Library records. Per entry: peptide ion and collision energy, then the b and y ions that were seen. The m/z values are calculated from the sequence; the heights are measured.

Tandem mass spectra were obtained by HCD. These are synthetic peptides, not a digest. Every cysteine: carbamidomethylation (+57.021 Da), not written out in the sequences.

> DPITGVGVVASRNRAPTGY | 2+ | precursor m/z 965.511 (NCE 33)
[213.09,2] = b2+
[326.17,1] = b3+
[427.22,1] = b4+
[437.20,2] = y4+
[484.24,1] = b5+
[711.89,1] = b14++
[908.00,100] = y18++

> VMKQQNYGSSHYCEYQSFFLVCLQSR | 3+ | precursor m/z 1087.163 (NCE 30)
[175.12,10] = y1+
[231.12,6] = b2+
[262.15,15] = y2+
[359.21,9] = b3+
[390.21,16] = y3+
[487.27,32] = b4+
[503.29,16] = y4+
[615.33,10] = b5+
[630.79,9] = b11++
[663.32,85] = y5+
[712.32,9] = b12++
[729.37,8] = b6+
[762.39,79] = y6+
[792.34,13] = b13++
[856.86,22] = b14++
[875.48,71] = y7+
[892.43,10] = b7+
[938.39,24] = b15++
[1002.42,29] = b16++
[1022.55,100] = y8+
[1036.49,4] = b9+
[1045.94,12] = b17++
[1068.99,15] = y16++
[1119.47,13] = b18++
[1169.61,54] = y9+
[1184.53,20] = y19++
[1193.01,8] = b19++
[1249.55,8] = b20++
[1256.65,78] = y10+
[1260.58,10] = b11+
[1266.06,10] = y20++
[1299.08,7] = b21++
[1323.08,15] = y21++
[1379.10,20] = b22++
[1384.70,37] = y11+
[1387.11,8] = y22++
[1451.14,11] = y23++
[1515.19,8] = y24++
[1547.77,21] = y12+
[1676.81,4] = y13+
[1836.84,8] = y14+

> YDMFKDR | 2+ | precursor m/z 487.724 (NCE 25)
[175.12,21] = y1+
[279.10,69] = b2+
[290.15,14] = y2+
[348.68,100] = y5++
[406.19,69] = y6++
[410.14,17] = b3+
[418.24,34] = y3+
[557.21,3] = b4+
[565.31,76] = y4+
[696.35,90] = y5+
[800.33,10] = b6+
[811.38,52] = y6+

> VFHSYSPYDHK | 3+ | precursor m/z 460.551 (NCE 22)
[142.59,3] = y2++
[147.11,5] = y1+
[247.14,16] = b2+
[284.17,29] = y2+
[317.65,3] = b5++
[330.16,89] = y5++
[361.17,22] = b6++
[373.68,17] = y6++
[384.20,13] = b3+
[399.20,19] = y3+
[409.70,16] = b7++
[455.21,16] = y7++
[471.24,7] = b4+
[491.23,2] = b8++
[498.72,16] = y8++
[548.74,4] = b9++
[562.26,32] = y4+
[567.25,100] = y9++
[617.27,6] = b10++
[634.30,11] = b5+
[640.79,42] = y10++
[659.31,79] = y5+
[721.33,34] = b6+
[746.35,8] = y6+
[909.41,3] = y7+
[996.44,4] = y8+
[1096.47,1] = b9+

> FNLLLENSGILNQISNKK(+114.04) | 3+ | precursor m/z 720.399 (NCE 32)
[261.16,33] = y1+
[262.12,100] = b2+
[375.20,48] = b3+
[389.25,23] = y2+
[488.29,17] = b4+
[503.29,19] = y3+
[590.33,78] = y4+
[601.37,6] = b5+
[703.41,50] = y5+
[831.47,21] = y6+
[836.45,17] = y14++
[945.51,34] = y7+
[949.54,8] = y16++
[988.51,10] = b9+
[1058.60,30] = y8+
[1101.59,8] = b10+
[1228.70,9] = y10+

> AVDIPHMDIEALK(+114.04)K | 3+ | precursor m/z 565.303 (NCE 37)
[147.11,31] = y1+
[171.11,63] = b2+
[286.14,42] = b3+
[389.25,81] = y2+
[502.33,28] = y3+
[573.37,35] = y4+
[599.82,77] = y9++
[648.34,100] = y10++
[702.41,28] = y5+
[704.88,3] = y11++
[762.40,9] = y12++
[764.38,4] = b7+
[815.50,21] = y6+
[930.53,45] = y7+
[1061.57,70] = y8+
[1198.62,16] = y9+
[1295.68,14] = y10+

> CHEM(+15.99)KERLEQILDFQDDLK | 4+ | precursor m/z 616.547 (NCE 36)
[147.11,13] = y1+
[260.20,23] = y2+
[298.10,30] = b2+
[375.22,10] = y3+
[383.19,2] = y6++
[410.52,4] = b9+++
[427.14,13] = b3+
[453.20,11] = b10+++
[490.25,18] = y4+
[494.21,1] = b7++
[550.75,4] = b8++
[574.17,2] = b4+
[615.27,27] = b9++
[618.31,17] = y5+
[679.30,100] = b10++
[735.85,30] = b11++
[765.38,28] = y6+
[792.39,2] = b12++
[849.90,8] = b13++
[880.40,54] = y7+
[993.49,14] = y8+
[1229.54,3] = b9+

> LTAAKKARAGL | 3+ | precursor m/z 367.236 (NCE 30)
[132.10,2] = y1+
[215.14,6] = b2+
[308.20,2] = y6++
[372.25,22] = y7++
[407.77,31] = y8++
[416.26,5] = y4+
[443.29,50] = y9++
[484.80,4] = b10++
[485.31,6] = b5+
[487.30,34] = y5+
[493.81,100] = y10++
[615.39,55] = y6+
[743.49,18] = y7+
[814.53,13] = y8+

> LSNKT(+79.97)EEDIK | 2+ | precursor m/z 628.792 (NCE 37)
[147.11,68] = y1+
[201.12,14] = b2+
[260.20,100] = y2+
[315.17,6] = b3+
[375.22,11] = y3+
[443.26,17] = b4+
[471.71,3] = y7++
[499.20,1] = b8++
[504.27,11] = y4+
[528.73,5] = y8++
[572.25,12] = y9++
[633.31,18] = y5+
[814.32,3] = y6+
[997.39,9] = b8+

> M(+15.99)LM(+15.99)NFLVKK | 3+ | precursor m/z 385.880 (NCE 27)
[147.11,30] = y1+
[187.64,6] = y3++
[244.18,6] = y4++
[261.13,11] = b2+
[275.21,41] = y2+
[317.72,10] = y5++
[374.28,100] = y3+
[374.74,8] = y6++
[408.16,8] = b3+
[448.26,51] = y7++
[487.36,59] = y4+
[504.80,18] = y8++
[522.21,26] = b4+
[634.43,9] = y5+
[669.27,21] = b5+
[748.47,10] = y6+
[895.51,2] = y7+

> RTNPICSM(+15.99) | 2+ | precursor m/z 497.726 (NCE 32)
[166.05,69] = y1+
[253.09,88] = y2+
[258.16,5] = b2+
[291.67,7] = b5++
[372.20,85] = b3+
[413.12,34] = y3+
[469.25,7] = b4+
[582.34,100] = b5+
[623.25,11] = y5+
[742.37,59] = b6+
[829.40,19] = b7+